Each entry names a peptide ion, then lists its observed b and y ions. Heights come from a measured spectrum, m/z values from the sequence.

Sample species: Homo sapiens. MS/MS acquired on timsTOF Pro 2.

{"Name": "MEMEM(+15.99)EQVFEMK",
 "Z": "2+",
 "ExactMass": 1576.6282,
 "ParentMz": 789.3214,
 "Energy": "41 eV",
 "peaks": [[278.153,80,"y2"],[392.131,46,"b3"],[407.196,69,"y3"],[521.173,59,"b4"],[554.264,42,"y4"],[653.333,45,"y5"],[668.209,69,"b5"],[781.391,64,"y6"],[797.251,58,"b6"],[910.434,52,"y7"],[925.310,39,"b7"],[1057.469,27,"y8"],[1171.447,35,"b9"],[1186.512,37,"y9"],[1317.552,100,"y10"]]}

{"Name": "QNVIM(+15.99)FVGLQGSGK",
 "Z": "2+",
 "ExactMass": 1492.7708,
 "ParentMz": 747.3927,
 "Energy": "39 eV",
 "peaks": [[243.109,39,"b2"],[342.177,44,"b3"],[348.188,44,"y4"],[455.261,58,"b4"],[476.246,51,"y5"],[589.330,27,"y6"],[646.352,100,"y7"],[745.420,44,"y8"],[749.365,71,"b6"],[848.433,41,"b7"],[892.489,45,"y9"],[1039.524,54,"y10"],[1152.608,25,"y11"],[1251.677,40,"y12"]]}

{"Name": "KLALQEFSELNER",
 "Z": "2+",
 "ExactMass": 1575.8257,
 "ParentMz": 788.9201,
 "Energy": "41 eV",
 "peaks": [[426.307,89,"b4"],[554.366,78,"b5"],[683.409,16,"b6"],[747.363,85,"y6"],[830.477,41,"b7"],[894.432,45,"y7"],[1023.474,100,"y8"],[1046.552,29,"b9"],[1151.533,61,"y9"],[1264.617,38,"y10"],[1402.721,84,"b12"]]}

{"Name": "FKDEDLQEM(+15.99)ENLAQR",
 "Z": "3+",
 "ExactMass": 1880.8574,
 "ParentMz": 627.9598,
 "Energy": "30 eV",
 "peaks": [[303.178,97,"y2"],[374.215,53,"y3"],[391.198,33,"b3"],[438.709,100,"b7++"],[439.213,20,"y7++"],[487.299,61,"y4"],[520.240,36,"b4"],[567.764,59,"y9++"],[601.342,61,"y5"],[635.267,51,"b5"],[641.269,72,"b10++"],[681.820,86,"y11++"],[730.384,34,"y6"],[748.351,56,"b6"],[876.410,61,"b7"],[877.420,50,"y7"],[1005.452,83,"b8"],[1006.462,26,"y8"],[1395.573,34,"b11"]]}

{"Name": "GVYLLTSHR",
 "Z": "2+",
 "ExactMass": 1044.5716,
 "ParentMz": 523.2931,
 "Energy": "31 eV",
 "peaks": [[320.160,72,"b3"],[399.210,48,"y3"],[433.245,54,"b4"],[500.258,82,"y4"],[546.329,70,"b5"],[613.342,92,"y5"],[726.426,87,"y6"],[871.467,63,"b8"],[889.489,100,"y7"]]}